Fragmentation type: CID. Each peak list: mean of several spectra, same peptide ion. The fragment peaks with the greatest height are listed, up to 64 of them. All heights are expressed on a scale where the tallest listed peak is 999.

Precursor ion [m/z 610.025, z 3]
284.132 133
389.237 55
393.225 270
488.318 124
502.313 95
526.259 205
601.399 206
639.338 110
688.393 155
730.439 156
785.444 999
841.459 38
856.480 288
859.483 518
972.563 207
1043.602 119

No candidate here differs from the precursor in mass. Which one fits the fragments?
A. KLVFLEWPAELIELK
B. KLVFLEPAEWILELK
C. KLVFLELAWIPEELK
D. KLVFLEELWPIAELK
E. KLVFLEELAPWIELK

Candidate E: KLVFLEELAPWIELK. Totals of matched b and y ions: 6 for A, 6 for B, 5 for C, 8 for D and 13 for E.

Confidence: 99%
Peak identities: [(284.13, "internal PW"), (389.24, "y3"), (393.23, "y6(2+)"), (488.32, "b4"), (502.31, "y4"), (526.26, "internal PWIE"), (601.40, "b5"), (639.34, "internal PWIEL"), (688.39, "y5"), (730.44, "b6"), (785.44, "y6"), (841.46, "b14(2+)"), (856.48, "y7"), (859.48, "b7"), (972.56, "b8"), (1043.60, "b9")]